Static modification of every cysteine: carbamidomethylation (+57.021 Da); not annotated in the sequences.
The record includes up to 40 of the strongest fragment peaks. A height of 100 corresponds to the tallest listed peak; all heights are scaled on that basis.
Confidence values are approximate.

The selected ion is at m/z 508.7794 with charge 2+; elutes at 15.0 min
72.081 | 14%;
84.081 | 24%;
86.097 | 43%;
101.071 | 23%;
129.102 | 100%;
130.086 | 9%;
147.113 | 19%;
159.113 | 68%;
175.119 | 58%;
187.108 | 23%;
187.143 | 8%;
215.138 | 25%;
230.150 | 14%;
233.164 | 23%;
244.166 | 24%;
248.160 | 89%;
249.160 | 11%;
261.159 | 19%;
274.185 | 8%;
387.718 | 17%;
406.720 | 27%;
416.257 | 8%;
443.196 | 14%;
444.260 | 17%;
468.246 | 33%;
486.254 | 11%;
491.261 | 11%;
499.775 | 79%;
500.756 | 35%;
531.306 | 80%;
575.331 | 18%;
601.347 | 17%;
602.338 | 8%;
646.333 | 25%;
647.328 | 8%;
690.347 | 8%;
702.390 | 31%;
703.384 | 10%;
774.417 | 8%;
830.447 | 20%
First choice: ELKDPMKR
ID confidence: strong
Could also be: SVQTGQQIR (very weak)
Mods: none
Formula: C43H77N13O13S
Backbone bonds with an ion: 5 of 7
Observed mass: 1015.544 Da
Order not fixed by the main ion series: P5-K7
Labelled peaks (best match): 531.306 [y4], 499.775 [precursor-H2O^2], 175.119 [y1], 86.097 [imm(L/I)], 468.246 [b4-H2O], 215.138 [a2], 646.333 [y5], 84.081 [imm(K-NH3)], 387.718 [y6^2], 444.260 [y7^2], 486.254 [b4]

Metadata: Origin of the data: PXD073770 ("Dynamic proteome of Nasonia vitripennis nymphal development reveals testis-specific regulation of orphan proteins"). The sample was sourced from Nasonia vitripennis. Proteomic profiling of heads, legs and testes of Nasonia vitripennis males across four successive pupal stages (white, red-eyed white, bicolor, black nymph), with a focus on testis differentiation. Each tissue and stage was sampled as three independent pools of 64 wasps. The sample was digested using trypsin. The spectra were recorded on Q Exactive HF.